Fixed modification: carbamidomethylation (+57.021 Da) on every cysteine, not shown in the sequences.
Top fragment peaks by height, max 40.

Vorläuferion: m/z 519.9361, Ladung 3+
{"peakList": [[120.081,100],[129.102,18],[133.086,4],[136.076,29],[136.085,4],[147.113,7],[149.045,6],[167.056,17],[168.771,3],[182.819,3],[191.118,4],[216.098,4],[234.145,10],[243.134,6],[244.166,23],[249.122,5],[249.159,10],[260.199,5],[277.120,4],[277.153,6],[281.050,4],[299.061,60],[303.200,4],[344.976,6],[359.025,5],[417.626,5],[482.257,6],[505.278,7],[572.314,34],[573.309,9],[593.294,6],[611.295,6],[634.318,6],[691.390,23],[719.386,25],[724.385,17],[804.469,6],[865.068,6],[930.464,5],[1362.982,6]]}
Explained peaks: 147.113 = y1; 244.166 = y2; 505.278 = y4; 634.318 = y5; 277.153 = b2; 129.102 = y1-H2O; 249.159 = a2; 120.081 = immonium F; 136.076 = immonium Y
Top candidate: YLSQITAFEFNPK
Reliability: highly likely, 90%
Explained intensity: 40%; Cleavages seen: 5 of 12; Precursor neutral mass: 1556.786 Da

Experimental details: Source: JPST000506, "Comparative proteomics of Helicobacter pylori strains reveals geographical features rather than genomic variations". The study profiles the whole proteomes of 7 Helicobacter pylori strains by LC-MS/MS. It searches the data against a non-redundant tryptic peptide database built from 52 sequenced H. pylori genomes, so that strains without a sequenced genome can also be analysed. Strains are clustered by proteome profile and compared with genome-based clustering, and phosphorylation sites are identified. Conditions of this sample: organism: Helicobacter pylori. Digestion was done with trypsin.